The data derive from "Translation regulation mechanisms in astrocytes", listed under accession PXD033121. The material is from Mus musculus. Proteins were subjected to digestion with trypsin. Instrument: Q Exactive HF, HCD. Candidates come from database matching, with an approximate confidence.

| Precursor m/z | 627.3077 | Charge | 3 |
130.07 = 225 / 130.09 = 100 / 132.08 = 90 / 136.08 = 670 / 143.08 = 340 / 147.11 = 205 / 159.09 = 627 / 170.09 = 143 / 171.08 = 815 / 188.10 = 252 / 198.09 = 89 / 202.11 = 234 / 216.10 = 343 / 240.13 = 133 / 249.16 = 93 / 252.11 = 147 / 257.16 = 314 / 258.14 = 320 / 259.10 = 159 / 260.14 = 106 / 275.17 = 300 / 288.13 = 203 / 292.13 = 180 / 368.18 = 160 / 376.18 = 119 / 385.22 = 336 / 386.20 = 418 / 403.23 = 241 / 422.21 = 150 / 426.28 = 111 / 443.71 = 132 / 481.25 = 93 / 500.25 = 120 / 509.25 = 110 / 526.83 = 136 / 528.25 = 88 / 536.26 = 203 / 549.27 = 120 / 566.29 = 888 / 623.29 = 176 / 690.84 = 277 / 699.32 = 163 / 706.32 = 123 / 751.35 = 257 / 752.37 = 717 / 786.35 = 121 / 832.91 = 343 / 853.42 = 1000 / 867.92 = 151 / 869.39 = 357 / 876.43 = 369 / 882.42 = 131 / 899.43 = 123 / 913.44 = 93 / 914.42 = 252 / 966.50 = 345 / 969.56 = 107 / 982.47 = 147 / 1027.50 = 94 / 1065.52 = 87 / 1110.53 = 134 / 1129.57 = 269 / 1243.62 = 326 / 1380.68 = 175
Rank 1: (cam)-ASGNIHNYLTWYQQK - moderate, 80%; or another sequence or form - very low, 20%
Fragment ions: {"853.42": "y6", "566.29": "y4", "752.37": "y5", "136.08": "imm(Y)", "159.09": "imm(W)", "386.20": "y3-NH3", "876.43": "y14²⁺", "966.50": "y7", "832.91": "y13²⁺", "216.10": "b2", "385.22": "y3-H2O", "1243.62": "y9", "258.14": "y2-NH3", "257.16": "y2-H2O", "275.17": "y2", "690.84": "y10²⁺", "1129.57": "y8", "751.35": "b7", "188.10": "a2", "914.42": "b8", "403.23": "y3", "147.11": "y1", "288.13": "internal-TW", "292.13": "internal-YQ", "1380.68": "y10", "368.18": "y5-NH3²⁺", "259.10": "internal-SGN", "867.92": "y14-NH3²⁺", "422.21": "internal-GNIH", "252.11": "internal-HN", "1110.53": "b10-H2O", "500.25": "b5", "549.27": "y4-NH3", "376.18": "b7²⁺", "260.14": "internal-TW-CO", "130.09": "y1-NH3", "1027.50": "b9", "198.09": "b2-H2O", "528.25": "internal-IHNY"}